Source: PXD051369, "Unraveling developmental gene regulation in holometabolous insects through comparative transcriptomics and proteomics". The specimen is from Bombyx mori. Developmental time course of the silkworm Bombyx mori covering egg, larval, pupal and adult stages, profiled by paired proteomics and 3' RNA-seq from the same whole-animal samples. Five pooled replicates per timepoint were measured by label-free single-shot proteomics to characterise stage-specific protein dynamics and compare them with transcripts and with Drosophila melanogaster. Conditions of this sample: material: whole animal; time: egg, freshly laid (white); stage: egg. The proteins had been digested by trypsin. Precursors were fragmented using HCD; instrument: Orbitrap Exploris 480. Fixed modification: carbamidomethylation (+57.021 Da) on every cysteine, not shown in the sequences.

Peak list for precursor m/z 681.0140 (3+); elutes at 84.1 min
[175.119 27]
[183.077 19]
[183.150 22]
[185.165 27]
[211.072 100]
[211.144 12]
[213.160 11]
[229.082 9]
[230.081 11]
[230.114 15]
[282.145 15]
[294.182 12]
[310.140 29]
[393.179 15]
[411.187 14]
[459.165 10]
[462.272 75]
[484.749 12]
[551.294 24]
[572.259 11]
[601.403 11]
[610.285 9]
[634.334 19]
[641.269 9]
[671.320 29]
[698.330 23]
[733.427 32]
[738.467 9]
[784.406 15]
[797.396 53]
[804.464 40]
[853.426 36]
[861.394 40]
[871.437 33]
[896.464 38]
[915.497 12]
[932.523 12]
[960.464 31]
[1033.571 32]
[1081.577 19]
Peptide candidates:
- IVSM(+31.99)HALSPIVYM(+15.99)NYVR, 0.85
Modified residues: dioxidation on M4 and oxidation on M13
Theoretical neutral mass: 2040.0173 Da
Explained intensity: 46%
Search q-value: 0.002
Protein's organism: Bombyx mori
Neutral mass: 2040.020 Da
Order not fixed by the main ion series: I1-V2, S3-A6, N14-V16
Fragment ions: 175.119 (y1) | 185.165 (a2) | 213.160 (b2) | 459.165 (int SM(+31.99)HA) | 484.749 (b9 2+) | 551.294 (y4) | 634.334 (y5-CH4SO) | 671.320 (b6) | 698.330 (y5) | 784.406 (b7) | 797.396 (y6-CH4SO) | 853.426 (b8-H2O) | 861.394 (y6) | 871.437 (b8) | 896.464 (y7-CH4SO) | 960.464 (y7) | 1081.577 (b10)